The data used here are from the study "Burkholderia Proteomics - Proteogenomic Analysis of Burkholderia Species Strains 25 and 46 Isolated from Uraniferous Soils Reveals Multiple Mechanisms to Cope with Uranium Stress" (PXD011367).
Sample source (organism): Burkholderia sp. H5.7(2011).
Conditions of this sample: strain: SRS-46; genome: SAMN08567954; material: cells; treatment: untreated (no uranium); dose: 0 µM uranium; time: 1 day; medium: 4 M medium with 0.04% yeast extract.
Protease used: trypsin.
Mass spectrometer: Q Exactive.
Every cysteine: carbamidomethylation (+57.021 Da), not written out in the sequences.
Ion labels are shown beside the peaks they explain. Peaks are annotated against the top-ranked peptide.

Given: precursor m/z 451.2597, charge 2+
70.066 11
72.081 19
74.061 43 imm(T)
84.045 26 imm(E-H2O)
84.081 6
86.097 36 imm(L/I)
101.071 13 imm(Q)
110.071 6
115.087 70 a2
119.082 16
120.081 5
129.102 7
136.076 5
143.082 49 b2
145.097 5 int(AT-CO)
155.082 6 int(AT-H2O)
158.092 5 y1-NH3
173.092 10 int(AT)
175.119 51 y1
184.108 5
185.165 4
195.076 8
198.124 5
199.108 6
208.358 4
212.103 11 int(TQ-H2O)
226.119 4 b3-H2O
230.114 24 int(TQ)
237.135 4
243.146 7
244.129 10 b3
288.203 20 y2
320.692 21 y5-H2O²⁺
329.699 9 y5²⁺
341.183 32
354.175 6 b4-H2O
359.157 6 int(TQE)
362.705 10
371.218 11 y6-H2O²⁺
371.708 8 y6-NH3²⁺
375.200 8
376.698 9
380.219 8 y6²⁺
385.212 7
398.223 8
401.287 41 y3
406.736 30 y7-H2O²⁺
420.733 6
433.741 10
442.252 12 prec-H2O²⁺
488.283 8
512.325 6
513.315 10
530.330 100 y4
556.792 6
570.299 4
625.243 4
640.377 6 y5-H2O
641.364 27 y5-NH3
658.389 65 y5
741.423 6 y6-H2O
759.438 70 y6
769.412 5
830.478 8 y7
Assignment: AATQELIR
Assignment confidence: 99%
Alternatives: none close
Modified residues: none
Elemental formula: C38H68N12O13
Mass error: +2.2 ppm
Matched intensity: 76%
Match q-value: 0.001
Measured neutral mass: 900.505 Da